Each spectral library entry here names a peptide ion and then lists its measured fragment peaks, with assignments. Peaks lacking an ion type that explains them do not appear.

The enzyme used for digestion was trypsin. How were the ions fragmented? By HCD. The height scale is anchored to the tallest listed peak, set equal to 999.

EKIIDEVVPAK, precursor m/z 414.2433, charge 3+
129.102 295 y1-H2O+, 130.087 119 y1-NH3+, 147.112 320 y1+, 158.105 49 y3++, 201.123 50 y2-NH3+, 218.150 210 y2+, 240.134 149 b2-H2O+, 258.144 55 b2+, 297.190 48 y3-H2O+, 315.202 999 y3+
353.217 130 b3-H2O+, 371.229 74 b3+, 466.303 108 b4-H2O+, 503.283 92 b9-H2O++, 513.337 82 y5+, 581.326 108 b5-H2O+, 642.380 45 y6+, 710.370 100 b6-H2O+, 728.378 98 b6+, 809.433 65 b7-H2O+
827.441 45 b7+
Certainty: 0.99

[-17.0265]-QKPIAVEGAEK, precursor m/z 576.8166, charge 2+
129.102 999 y1-H2O+, 130.086 116 y1-NH3+, 143.117 31 internal AV-CO, 147.113 219 y1+, 171.113 39 internal AV, 183.149 725 internal PI-CO, 211.144 321 internal PI, 222.123 164 b2-H2O+, 240.134 693 b2+, 258.144 60 y2-H2O+
276.155 69 y2+, 282.181 126 internal PIA, 284.197 43 internal IAV, 337.186 98 b3+, 381.250 51 internal PIAV, 404.214 212 y4+, 422.276 117 a4+, 450.273 156 b4+, 457.252 710 y9++, 510.290 57 internal PIAVE
512.295 63 y10-H2O++, 515.245 64 y5-H2O+, 521.306 96 b5+, 533.257 276 y5+, 620.375 46 b6+, 632.323 301 y6+, 703.360 974 y7+, 816.446 273 y8+, 895.478 20 y9-H2O+, 913.497 913 y9+
Certainty: 0.99

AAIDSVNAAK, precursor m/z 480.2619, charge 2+
129.102 341 y1-H2O+, 130.086 136 y1-NH3+, 143.081 264 b2+, 147.113 361 y1+, 157.133 153 internal AI-CO, 185.129 54 internal AI, 200.140 99 y2-H2O+, 201.124 78 y2-NH3+, 218.151 60 y2+, 229.117 105 internal ID
256.167 23 b3+, 289.188 62 y3+, 300.156 21 internal AID, 386.203 20 y4-NH3+, 400.220 21 y8-H2O++, 403.230 111 y4+, 471.753 66 prec-NH3++, 502.299 57 y5+, 589.330 415 y6+, 686.350 89 y7-H2O+
687.339 26 y7-NH3+, 704.357 999 y7+, 817.442 364 y8+, 888.482 25 y9+
Certainty: 0.99

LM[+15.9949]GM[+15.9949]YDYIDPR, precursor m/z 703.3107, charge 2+
136.076 82 imm(Y), 175.119 99 y1+, 197.129 54 b2-CH4SO+, 255.144 30 y2-NH3+, 261.126 42 b2+, 272.171 999 y2+, 318.147 51 b3+, 465.185 31 b4+, 663.352 48 y5+, 778.368 48 y6+
941.436 55 y7+, 1081.495 95 y9-CH4SO+, 1145.494 96 y9+
Certainty: 0.99

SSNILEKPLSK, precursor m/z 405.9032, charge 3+
129.102 999 y1-H2O+, 130.086 302 y1-NH3+, 147.076 419 a2+, 147.113 600 y1+, 175.071 214 b2+, 222.643 66 y4++, 234.144 476 y2+, 315.168 117 internal SNI, 347.226 156 y3+, 407.754 246 y7++
444.282 556 y4+, 464.298 143 y8++, 564.835 153 y10++, 572.376 169 y5+, 701.421 356 y6+, 814.501 615 y7+
Certainty: 0.99

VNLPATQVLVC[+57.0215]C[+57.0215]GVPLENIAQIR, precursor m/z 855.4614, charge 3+
133.043 43 imm(C(cam)), 175.119 114 y1+, 214.119 162 b2+, 254.150 51 internal GVP, 327.203 38 b3+, 340.186 38 internal PLE, 378.090 76 internal C[+57.0215]C[+57.0215]G, 487.298 82 y4+, 497.271 70 internal PATQV, 527.308 195 y9++
610.359 59 internal PATQVL, 714.428 76 y6+, 724.397 49 b7+, 823.461 60 b8+, 843.471 120 y7+, 936.552 74 b9+, 956.555 58 y8+, 1035.625 82 b10+, 1053.605 999 y9+
Certainty: 0.99